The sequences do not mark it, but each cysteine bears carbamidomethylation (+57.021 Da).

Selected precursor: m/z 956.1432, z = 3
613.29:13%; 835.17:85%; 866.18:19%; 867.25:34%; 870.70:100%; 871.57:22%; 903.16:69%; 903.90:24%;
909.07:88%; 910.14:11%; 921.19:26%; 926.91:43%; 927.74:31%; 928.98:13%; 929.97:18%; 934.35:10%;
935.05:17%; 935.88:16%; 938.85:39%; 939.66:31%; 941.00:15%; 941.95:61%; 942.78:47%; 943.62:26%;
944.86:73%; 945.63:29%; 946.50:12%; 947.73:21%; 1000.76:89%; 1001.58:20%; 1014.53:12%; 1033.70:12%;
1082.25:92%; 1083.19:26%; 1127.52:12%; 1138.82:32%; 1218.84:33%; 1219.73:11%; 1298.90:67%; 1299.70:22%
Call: [Carbamyl]-VQCCLYFIAPSGHGLKPLDIEFMK
Confidence: long shot, 35%
Neutral mass: 2865.408 Da
Fragment ions:
- 835.17: y(15)(2+)
- 870.70: y(16)(2+) +A
- 926.91: y(17)(2+) +I
- 1000.76: y(18)(2+) +F
- 1082.25: y(19)(2+) +Y
- 1138.82: y(20)(2+) +L
- 1218.84: y(21)(2+) +C
- 1298.90: y(22)(2+) +C
- 909.07: y(23)(3+) +Q
- 867.25: b(6)
- 1014.53: b(7) +F
- 1127.52: b(8) +I

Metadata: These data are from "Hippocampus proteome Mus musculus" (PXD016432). This one is from Mus musculus. Enzyme: trypsin. Peptides were fragmented with CID and the spectra were recorded on Orbitrap Fusion ETD. The fragment scans are low resolution (about ±0.5 m/z).